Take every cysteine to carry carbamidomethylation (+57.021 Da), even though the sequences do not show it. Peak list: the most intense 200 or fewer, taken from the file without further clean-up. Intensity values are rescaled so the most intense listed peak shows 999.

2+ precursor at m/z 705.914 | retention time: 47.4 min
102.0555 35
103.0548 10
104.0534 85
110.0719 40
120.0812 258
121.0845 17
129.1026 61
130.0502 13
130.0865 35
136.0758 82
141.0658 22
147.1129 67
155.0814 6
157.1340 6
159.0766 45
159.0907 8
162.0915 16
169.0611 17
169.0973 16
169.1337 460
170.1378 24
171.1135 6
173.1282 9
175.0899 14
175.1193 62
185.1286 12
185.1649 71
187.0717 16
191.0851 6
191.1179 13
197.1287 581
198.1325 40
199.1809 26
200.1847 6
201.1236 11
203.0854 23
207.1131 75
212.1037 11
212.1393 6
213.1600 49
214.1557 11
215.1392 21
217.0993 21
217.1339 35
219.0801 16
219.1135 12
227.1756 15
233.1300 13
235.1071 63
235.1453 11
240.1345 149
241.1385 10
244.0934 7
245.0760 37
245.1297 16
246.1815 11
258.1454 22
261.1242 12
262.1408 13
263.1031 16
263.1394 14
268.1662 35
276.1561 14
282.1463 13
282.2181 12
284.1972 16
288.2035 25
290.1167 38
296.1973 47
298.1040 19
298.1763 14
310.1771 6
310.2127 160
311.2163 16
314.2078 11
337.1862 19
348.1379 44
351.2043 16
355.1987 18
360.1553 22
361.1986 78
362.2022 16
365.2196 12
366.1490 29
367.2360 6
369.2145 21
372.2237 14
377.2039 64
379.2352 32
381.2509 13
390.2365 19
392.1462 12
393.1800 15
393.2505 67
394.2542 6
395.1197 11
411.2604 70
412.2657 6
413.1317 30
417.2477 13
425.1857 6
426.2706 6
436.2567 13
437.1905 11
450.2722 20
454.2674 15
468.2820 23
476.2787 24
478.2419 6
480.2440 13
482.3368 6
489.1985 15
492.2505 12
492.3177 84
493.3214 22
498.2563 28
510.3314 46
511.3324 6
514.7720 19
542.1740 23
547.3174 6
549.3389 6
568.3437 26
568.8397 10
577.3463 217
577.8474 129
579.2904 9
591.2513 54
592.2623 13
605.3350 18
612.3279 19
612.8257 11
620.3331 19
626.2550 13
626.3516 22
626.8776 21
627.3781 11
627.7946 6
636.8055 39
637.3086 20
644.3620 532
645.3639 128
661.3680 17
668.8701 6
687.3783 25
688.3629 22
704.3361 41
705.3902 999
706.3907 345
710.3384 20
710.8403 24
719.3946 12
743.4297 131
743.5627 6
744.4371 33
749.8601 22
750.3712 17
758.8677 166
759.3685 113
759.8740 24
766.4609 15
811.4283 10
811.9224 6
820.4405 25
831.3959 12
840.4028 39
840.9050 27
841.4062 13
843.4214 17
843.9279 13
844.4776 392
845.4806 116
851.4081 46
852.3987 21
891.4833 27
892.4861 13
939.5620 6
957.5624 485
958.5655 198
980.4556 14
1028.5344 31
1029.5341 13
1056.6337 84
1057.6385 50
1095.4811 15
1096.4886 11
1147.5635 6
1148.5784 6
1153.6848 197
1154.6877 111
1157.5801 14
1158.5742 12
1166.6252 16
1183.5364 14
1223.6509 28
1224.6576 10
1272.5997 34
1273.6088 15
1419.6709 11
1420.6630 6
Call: ASVPVITVPAVTEK
Conf.: high
Competing matches: none in contention
Modified residues: none
Formula: C64H111N15O20
Calculated mass: 1409.8130 Da
Share of listed intensity explained: 40%
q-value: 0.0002
Organism: Photorhabdus laumondii
Residues the ladder does not order: A1-S2, P9-V11
Explained peaks: 644.3620 (y6+); 957.5624 (y9+); 844.4776 (y8+); 577.3463 (y11++); 958.5655 (y9+ M+1); 1153.6848 (y11+); 310.2127 (int. PVI); 240.1345 (b3-H2O+); 743.4297 (y7+); 577.8474 (y11++ M+1); 645.3639 (y6+ M+1); 845.4806 (y8+ M+1); 1154.6877 (y11+ M+1); 1056.6337 (y10+); 411.2604 (int. PVIT); 147.1129 (y1+); 377.2039 (y3+); 129.1026 (y1-H2O+); 1057.6385 (y10+ M+1); 296.1973 (int. VPV); 510.3314 (int. PVITV); 159.0766 (b2+); 268.1662 (int. VPA); 102.0555 (immonium E); 130.0865 (y1-NH3+); 744.4371 (y7+ M+1); 498.2563 (int. PAVTE); 568.3437 (y11-H2O++); 141.0658 (b2-H2O+); 626.3516 (y6-H2O+); 258.1454 (b3+); 369.2145 (int. TVPA); 626.8776 (y12++); 337.1862 (b4-H2O+); 355.1987 (b4+); 311.2163 (int. PVI M+1); 454.2674 (b5+); 372.2237 (y7++); 298.1763 (int. TVP); 276.1561 (y2+); 436.2567 (b5-H2O+); 314.2078 (int. VIT); 627.3781 (y12++ M+1); 241.1385 (b3-H2O+ M+1); 568.8397 (y11-H2O++ M+1); 511.3324 (int. PVITV M+1); 412.2657 (int. PVIT M+1); 549.3389 (b6-H2O+); 367.2360 (int. VPAV); 426.2706 (a5+)

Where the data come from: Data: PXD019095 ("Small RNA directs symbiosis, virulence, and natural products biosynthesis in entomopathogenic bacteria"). Species sampled: Photorhabdus laumondii. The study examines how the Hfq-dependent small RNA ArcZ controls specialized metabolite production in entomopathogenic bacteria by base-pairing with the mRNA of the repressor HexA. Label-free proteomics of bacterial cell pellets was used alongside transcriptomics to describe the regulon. The protease here was trypsin. The instrument in this experiment was Q Exactive.